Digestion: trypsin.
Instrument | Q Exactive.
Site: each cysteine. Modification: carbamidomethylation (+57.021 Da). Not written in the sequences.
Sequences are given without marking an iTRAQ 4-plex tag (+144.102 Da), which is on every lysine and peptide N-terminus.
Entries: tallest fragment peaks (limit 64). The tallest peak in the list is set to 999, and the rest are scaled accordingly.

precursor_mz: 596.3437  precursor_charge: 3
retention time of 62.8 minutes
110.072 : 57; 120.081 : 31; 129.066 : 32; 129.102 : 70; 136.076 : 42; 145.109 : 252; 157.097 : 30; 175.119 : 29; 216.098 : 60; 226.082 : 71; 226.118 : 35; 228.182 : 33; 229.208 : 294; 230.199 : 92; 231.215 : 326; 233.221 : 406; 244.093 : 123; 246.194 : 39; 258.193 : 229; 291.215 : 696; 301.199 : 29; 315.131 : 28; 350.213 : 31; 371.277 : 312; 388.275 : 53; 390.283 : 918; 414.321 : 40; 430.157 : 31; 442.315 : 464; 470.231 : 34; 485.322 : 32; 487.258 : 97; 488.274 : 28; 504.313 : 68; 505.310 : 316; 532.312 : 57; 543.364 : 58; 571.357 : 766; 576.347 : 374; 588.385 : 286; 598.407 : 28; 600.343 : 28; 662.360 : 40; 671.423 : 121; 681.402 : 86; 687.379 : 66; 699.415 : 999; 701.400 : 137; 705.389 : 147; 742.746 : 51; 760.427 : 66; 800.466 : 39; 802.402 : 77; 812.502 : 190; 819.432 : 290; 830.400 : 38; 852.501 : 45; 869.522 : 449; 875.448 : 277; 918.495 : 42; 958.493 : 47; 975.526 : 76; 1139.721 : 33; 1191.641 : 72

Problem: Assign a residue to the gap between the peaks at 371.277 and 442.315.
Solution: The residue matching the gap of 71.038 is alanine (A), residue mass 71.037.

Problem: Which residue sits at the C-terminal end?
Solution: Lysine [K].

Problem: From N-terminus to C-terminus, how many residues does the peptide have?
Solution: Peptide length = 14 residues.

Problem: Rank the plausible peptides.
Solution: IIAEQLGVNEADVK - firm, 99%

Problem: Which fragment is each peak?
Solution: int. GV-CO = 129.102; tag ion = 145.109; int. GV = 157.097; int. NE-CO = 216.098; int. NE-H2O = 226.082; a1 = 230.199; int. NE = 244.093; b1 = 258.193; y1 = 291.215; int. NEA = 315.131; b2 = 371.277; y2 = 390.283; a3 = 414.321; int. NEAD = 430.157; b3 = 442.315; y3 = 505.310; a4 = 543.364; b4 = 571.357; y4 = 576.347; a5 = 671.423; b5-H2O = 681.402; y5-H2O = 687.379; b5 = 699.415; y5 = 705.389; y6-NH3 = 802.402; b6 = 812.502; y6 = 819.432; b7-NH3 = 852.501; b7 = 869.522; y7 = 918.495; y8-NH3 = 958.493; y8 = 975.526
Probable second peptide in the scan: HIHIDDIVTLPQSR (3+), giving y1 = 175.119; b3 = 532.312; y5 = 600.343; b5 = 760.427; y7 = 800.466; b6 = 875.448